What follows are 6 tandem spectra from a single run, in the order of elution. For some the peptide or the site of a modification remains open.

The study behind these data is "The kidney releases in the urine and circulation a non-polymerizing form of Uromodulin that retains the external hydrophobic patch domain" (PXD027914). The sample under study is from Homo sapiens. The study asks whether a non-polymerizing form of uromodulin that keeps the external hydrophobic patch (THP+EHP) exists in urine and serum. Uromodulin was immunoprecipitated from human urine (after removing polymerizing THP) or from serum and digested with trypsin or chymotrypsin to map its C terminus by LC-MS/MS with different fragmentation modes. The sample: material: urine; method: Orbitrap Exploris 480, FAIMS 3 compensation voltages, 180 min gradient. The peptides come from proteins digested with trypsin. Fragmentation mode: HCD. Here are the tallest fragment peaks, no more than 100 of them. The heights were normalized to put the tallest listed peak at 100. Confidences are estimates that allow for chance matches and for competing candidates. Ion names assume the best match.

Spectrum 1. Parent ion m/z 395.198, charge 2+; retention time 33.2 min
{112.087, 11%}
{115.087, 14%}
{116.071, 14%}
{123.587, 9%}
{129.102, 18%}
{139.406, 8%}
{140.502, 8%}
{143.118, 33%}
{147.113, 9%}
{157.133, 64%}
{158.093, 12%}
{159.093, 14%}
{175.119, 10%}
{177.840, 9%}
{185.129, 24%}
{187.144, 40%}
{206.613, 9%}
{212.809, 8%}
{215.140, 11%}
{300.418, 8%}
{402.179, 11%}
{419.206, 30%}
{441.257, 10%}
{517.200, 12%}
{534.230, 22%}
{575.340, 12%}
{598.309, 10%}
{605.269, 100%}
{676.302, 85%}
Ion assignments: y1+ +R (175.119) | y3+ +D(-18.01)F (419.206) | y4+ +D (534.230) | y5+ +A (605.269) | y6+ +A (676.302) | b2+ +LA (185.129) | y1-NH3+ (158.093) | y3-NH3+ (402.179) | y4-NH3+ (517.200) | a2+ (157.133) | immonium R-NH3 (112.087)
Call: LAADD(-18.01)FR (probable, 85%)
Molecular formula: C35H52N10O11
Backbone bonds with an ion: 5 of 6

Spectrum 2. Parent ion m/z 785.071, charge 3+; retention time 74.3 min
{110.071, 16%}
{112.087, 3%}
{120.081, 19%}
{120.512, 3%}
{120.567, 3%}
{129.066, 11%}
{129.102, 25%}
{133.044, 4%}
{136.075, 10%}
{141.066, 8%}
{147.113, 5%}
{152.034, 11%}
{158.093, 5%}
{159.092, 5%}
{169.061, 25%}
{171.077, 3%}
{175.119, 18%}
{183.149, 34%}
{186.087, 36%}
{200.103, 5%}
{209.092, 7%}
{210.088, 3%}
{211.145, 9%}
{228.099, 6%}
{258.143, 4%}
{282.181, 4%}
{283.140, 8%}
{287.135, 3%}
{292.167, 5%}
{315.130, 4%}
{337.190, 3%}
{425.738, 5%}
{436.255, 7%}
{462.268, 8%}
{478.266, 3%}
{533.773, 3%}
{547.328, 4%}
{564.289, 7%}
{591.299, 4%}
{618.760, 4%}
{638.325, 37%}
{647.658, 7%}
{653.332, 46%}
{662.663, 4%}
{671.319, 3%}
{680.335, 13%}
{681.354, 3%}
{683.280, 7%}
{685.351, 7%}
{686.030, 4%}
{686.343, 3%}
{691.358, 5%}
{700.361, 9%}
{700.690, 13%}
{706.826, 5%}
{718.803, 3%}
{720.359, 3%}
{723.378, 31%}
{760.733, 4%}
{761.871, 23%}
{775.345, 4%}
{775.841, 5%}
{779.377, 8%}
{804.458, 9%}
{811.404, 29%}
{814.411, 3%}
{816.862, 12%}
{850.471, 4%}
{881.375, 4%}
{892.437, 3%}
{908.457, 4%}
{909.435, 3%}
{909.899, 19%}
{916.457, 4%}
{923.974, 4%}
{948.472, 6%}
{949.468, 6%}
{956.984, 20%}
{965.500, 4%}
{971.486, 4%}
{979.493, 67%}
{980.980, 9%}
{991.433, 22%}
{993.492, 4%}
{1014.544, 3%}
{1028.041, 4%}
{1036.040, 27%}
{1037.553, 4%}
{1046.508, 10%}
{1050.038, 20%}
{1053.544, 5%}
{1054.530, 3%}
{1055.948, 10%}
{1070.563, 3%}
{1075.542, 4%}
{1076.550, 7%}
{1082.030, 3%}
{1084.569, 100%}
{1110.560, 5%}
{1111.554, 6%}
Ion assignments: y1+ +R (175.119) | y4+ +LSS (462.268) | y5+ +E (591.299) | y6+ +E (720.359) | y9+ +PPR (1070.563) | y10++ +G (564.289) | y12++ +TM (680.335) | y13++ +Y (761.871) | y14++ +V (811.404) | y16++ +PK (923.974) | y17++ +E(-18.01) (979.493) | y18++ +L (1036.040) | y19++ +P (1084.569) | y19+++ (723.378) | b2+ +GQ (186.087) | b3+ +P (283.140) | y9-NH3+ (1053.544) | y10-NH3+ (1110.560) | y19-H2O++ (1075.542) | b2-NH3+ (169.061) | a2+ (158.093) | int. E(-18.01)PKV (436.255) | int. PLE(-18.01)PK (547.328) | immonium R-NH3 (112.087) | immonium Y (136.075) | y10-NH3+ isotope (1111.554)
Call: GQPLE(-18.01)PKVYTMGPPREELSSR (probable, 90%)
Molecular formula: C103H165N29O32S
Backbone bonds with an ion: 13 of 20

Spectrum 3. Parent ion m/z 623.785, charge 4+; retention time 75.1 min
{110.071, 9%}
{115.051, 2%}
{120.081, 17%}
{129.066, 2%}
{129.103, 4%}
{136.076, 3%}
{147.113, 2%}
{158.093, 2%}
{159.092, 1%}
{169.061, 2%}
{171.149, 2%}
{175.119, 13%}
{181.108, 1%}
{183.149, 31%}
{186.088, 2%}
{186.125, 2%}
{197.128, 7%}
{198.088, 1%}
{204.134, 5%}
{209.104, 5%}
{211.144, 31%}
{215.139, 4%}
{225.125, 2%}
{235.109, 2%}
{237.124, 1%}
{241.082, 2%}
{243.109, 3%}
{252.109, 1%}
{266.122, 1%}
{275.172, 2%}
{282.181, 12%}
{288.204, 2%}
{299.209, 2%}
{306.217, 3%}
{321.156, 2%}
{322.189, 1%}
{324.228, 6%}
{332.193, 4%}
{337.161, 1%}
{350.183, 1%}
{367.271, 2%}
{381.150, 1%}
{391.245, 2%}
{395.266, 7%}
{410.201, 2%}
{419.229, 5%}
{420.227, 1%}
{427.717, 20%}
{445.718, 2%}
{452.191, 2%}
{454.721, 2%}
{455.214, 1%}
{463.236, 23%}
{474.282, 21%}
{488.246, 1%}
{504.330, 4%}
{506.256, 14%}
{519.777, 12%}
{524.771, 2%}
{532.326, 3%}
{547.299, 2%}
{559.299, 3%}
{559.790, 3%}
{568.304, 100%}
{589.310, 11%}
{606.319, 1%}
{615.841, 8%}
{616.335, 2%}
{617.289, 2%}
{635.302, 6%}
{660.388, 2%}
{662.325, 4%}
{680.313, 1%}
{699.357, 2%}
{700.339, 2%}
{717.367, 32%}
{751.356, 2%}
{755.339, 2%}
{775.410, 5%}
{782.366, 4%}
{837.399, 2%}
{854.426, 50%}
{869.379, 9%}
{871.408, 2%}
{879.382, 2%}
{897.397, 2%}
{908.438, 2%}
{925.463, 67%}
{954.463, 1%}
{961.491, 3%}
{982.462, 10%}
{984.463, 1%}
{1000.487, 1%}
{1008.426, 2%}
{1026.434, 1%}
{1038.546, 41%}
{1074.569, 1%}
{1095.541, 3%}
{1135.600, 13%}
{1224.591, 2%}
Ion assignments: y1+ +K (147.113) | y2+ +G (204.134) | y3+ +A (275.172) | y4+ +G (332.193) | y5+ +S (419.229) | y6+ +S (506.256) | y7+ +E (635.302) | y8+ +F (782.366) | y9+ +D (897.397) | y10+ +E (1026.434) | b4+ (455.214) | b6+ +YH (755.339) | b7+ +N (869.379) | b8+ +L (982.462) | b9+ +L (1095.541) | b10+ +E (1224.591) | y1-H2O+ (129.103) | y2-H2O+ (186.125) | y6-H2O+ (488.246) | y7-H2O+ (617.289) | y9-H2O+ (879.382) | y10-H2O+ (1008.426) | b2-H2O+ (225.125) | a2+ (215.139) | a8+ (954.463) | immonium H (110.071) | immonium F (120.081) | immonium Y (136.076)
Call: EIET(-18.01)YHNLLEGGQEDFESSGAGK (outside chance, 20%); or EIETYHNLLE(-18.01)GGQEDFESSGAGK (outside chance, 20%); or E(-18.01)IETYHNLLEGGQEDFESSGAGK (outside chance, 15%); or EIE(-18.01)TYHNLLEGGQEDFESSGAGK (outside chance, 15%)
These differ only in where the modification sits.

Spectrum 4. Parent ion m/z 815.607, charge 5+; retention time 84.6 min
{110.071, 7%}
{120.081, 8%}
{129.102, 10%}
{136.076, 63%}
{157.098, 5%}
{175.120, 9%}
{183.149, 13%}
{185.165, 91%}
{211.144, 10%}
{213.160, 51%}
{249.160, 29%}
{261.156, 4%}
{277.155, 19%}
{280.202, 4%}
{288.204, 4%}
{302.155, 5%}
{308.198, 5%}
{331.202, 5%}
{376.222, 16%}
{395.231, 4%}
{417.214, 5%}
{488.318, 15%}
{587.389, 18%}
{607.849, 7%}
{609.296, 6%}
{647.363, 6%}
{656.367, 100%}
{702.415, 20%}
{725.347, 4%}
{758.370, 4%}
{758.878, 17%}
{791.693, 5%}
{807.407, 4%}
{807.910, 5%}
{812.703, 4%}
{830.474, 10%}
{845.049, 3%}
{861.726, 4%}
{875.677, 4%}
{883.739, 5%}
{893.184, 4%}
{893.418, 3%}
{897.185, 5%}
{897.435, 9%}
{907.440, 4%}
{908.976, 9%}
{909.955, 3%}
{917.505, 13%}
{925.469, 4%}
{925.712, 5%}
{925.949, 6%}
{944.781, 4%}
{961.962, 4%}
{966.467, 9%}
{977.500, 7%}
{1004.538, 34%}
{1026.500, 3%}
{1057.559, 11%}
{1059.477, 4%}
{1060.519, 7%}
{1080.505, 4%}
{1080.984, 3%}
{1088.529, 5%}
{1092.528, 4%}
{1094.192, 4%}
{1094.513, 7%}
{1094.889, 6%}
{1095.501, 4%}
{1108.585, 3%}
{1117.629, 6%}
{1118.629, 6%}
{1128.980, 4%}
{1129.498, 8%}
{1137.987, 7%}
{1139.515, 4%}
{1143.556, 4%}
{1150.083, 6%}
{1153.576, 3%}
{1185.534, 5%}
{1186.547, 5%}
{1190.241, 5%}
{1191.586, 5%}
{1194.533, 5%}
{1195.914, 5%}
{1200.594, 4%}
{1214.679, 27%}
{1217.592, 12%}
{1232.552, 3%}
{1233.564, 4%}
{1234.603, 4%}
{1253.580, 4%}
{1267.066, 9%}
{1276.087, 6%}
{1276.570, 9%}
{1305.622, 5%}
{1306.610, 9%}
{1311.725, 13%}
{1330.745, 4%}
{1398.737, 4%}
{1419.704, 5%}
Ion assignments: y1+ +R (175.120) | y2+ +L (288.204) | y4+ +TV (488.318) | y5+ +V (587.389) | y6+ +N(+0.98) (702.415) | y7+ +Q (830.474) | y8+ +S (917.505) | y9+ +S (1004.538) | y10+ +I (1117.629) | y11+ +P (1214.679) | y11++ (607.849) | y12+ +P (1311.725) | y12++ (656.367) | y13+ +S (1398.737) | y17++ (908.976) | y18++ +H (977.500) | y25+++ (907.440) | y29+++ (1060.519) | y30+++ +T (1094.192) | y33+++ +SAF (1195.914) | b2+ +VL (213.160) | b3+ +Y (376.222) | y12-H2O++ (647.363) | y22-NH3++ (1191.586) | a2+ (185.165) | int. PI-CO (183.149) | int. PI (211.144) | int. LY-CO (249.160) | int. LY (277.155) | int. PPI (308.198) | int. SPPI (395.231) | immonium H (110.071) | immonium F (120.081) | immonium Y (136.076) | y10+ isotope (1118.629)
Call: VLYLSAFTSKDEGTYTC(+57.02)ALHHSGHSPPISSQN(+0.98)VTVLR (secure, 98%)
Molecular formula: C179H277N49O58S
Backbone bonds with an ion: 20 of 36
Organism: Homo sapiens

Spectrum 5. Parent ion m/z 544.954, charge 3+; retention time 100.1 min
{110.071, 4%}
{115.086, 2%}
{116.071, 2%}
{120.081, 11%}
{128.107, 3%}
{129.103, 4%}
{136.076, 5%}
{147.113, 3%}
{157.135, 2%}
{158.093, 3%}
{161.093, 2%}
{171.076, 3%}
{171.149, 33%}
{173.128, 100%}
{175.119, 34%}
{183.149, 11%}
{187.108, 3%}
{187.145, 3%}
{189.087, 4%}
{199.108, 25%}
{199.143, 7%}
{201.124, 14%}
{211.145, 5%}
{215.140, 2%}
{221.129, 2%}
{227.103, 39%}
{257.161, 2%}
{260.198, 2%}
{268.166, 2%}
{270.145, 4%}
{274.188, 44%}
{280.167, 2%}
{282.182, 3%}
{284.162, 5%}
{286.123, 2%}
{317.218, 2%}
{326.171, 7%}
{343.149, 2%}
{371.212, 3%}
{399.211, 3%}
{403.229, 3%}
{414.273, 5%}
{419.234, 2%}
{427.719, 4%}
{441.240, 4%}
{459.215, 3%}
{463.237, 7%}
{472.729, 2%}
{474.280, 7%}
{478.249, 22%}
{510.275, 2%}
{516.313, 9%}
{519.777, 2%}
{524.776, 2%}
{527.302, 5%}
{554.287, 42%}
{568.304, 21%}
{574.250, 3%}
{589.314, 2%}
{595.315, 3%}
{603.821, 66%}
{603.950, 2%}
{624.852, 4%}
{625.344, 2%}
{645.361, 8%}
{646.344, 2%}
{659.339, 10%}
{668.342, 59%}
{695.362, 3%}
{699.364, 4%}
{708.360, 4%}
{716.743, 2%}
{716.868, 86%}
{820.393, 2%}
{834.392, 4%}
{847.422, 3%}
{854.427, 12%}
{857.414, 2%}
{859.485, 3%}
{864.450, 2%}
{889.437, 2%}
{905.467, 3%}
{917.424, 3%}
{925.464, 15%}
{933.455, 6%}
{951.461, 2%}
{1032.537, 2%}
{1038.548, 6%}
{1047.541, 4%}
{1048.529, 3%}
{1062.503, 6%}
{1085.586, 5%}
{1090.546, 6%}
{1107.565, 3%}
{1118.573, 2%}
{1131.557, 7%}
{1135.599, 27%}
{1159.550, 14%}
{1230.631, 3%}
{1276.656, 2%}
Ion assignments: y1+ +R (175.119) | y2+ +V (274.188) | y3+ +E (403.229) | y4+ +L (516.313) | y5+ +E (645.361) | y7+ +TI (859.485) | y9+ +PE(+21.98) (1107.565) | y9++ (554.287) | y10++ +V (603.821) | y11++ +E (668.342) | y12++ +P (716.868) | y12+++ (478.249) | b2+ +SL (201.124) | b11+ (1230.631) | y1-NH3+ (158.093) | y2-NH3+ (257.161) | y6-NH3++ (371.212) | y9-NH3+ (1090.546) | y11-H2O++ (659.339) | y12-NH3++ (708.360) | b3-H2O+ (280.167) | a2+ (173.128) | int. LP-CO (183.149) | int. TI-CO (187.145) | int. PE-CO (199.108) | int. LP (211.145) | int. TI (215.140) | int. PE (227.103) | int. PEV (326.171) | int. PEVPE(+21.98) (574.250)
Call: SLPEVPETIELEVR with a sodium ion in place of a proton (+21.982 Da) (unlocalised) (probable, 90%)
Organism: Homo sapiens

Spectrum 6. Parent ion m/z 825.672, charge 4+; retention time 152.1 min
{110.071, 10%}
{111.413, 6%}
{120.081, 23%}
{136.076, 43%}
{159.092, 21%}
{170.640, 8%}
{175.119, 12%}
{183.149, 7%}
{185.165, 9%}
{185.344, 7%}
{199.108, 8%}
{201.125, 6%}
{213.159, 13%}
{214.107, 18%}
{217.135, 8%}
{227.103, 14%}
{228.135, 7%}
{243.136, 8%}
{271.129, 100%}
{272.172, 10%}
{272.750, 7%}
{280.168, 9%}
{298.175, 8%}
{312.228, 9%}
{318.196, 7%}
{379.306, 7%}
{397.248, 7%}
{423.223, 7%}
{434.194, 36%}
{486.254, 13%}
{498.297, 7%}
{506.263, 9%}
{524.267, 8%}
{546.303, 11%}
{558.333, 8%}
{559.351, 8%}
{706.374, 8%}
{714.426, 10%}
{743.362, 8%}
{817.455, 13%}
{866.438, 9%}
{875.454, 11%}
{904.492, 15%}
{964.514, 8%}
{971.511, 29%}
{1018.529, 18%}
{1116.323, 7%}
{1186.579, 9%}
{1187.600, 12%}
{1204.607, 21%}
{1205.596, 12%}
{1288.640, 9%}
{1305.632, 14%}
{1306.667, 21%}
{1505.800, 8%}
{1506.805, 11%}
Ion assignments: y1+ +R (175.119) | y2+ +P (272.172) | y6+ (714.426) | y8+ +PC(+57.02) (971.511) | y8++ (486.254) | y11+ +GSA (1186.579) | b2+ +VL (213.159) | b3+ +V (312.228) | a2+ (185.165) | immonium F (120.081) | immonium Y (136.076)
Call: VLVLDANDNSPFVLYPLQN(+0.98)GSAPC(+57.02)TELVPR (uncertain, 40%); or VLVLDANDN(+0.98)SPFVLYPLQNGSAPC(+57.02)TELVPR (outside chance, 10%); or VLVLDAN(+0.98)DNSPFVLYPLQNGSAPC(+57.02)TELVPR (outside chance, 10%)